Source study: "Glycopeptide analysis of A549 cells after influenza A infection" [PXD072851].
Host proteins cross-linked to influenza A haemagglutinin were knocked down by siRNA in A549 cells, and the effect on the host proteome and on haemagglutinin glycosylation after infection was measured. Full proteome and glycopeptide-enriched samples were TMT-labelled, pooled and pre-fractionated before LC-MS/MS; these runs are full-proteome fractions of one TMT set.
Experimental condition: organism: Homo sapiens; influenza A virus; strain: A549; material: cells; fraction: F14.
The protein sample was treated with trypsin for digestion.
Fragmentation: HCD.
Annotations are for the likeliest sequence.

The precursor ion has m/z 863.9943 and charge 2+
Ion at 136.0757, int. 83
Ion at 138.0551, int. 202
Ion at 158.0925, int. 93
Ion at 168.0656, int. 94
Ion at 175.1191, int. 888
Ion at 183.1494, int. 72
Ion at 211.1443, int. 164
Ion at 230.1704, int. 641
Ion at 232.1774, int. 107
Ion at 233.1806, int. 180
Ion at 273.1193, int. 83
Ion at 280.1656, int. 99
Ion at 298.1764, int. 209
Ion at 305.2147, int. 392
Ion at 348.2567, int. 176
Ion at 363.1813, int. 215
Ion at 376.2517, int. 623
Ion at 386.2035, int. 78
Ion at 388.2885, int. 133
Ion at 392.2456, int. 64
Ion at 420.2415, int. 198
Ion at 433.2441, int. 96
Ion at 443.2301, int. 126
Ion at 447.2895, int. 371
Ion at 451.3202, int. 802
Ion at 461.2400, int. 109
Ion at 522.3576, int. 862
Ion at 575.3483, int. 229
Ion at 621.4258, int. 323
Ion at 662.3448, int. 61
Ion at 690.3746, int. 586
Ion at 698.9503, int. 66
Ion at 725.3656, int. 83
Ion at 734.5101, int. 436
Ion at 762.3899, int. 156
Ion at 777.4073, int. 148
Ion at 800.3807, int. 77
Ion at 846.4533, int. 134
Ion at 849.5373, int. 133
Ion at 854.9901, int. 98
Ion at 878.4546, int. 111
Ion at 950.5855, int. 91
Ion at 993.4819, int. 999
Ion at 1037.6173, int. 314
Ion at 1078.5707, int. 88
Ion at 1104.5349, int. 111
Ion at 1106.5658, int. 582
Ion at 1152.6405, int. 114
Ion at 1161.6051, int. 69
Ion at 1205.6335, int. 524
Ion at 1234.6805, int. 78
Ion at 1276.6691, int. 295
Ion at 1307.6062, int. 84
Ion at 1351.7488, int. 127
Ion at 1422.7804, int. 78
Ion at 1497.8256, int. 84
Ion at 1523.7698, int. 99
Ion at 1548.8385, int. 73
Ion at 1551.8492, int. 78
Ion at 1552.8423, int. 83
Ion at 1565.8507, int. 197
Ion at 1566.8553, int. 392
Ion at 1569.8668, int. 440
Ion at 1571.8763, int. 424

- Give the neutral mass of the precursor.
  1725.974 Da [(m/z − 1.00728) × 2].

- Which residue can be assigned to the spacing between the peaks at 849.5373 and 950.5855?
  Spacing 101.0482 -> threonine (T), residue mass 101.0477.

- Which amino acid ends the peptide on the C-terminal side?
  Lysine, i.e. K.

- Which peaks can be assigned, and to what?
  intact tag 305.2147; a1 348.2567; b1 376.2517; b2 447.2895; y1 451.3202; y2 522.3576; b3 575.3483; y3 621.4258; b4 690.3746; y4 734.5101; b5 777.4073; y5 849.5373; prec-H2O++ 854.9901; b6 878.4546; y6 950.5855; b7 993.4819; y7 1037.6173; a8 1078.5707; b8 1106.5658; y8 1152.6405; b9 1205.6335; b10 1276.6691; y10 1351.7488

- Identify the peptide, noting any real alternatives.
  (+304.21)-AAQDSTDLVAK(+304.21)
Match confidence: 99%
Other candidates: none found

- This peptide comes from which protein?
  T-complex protein 1 subunit alpha (TCP1, P17987, Homo sapiens), residues 456 to 466.

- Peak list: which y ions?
  y1, y2, y3, y4, y5, y6, y7, y8 and y10.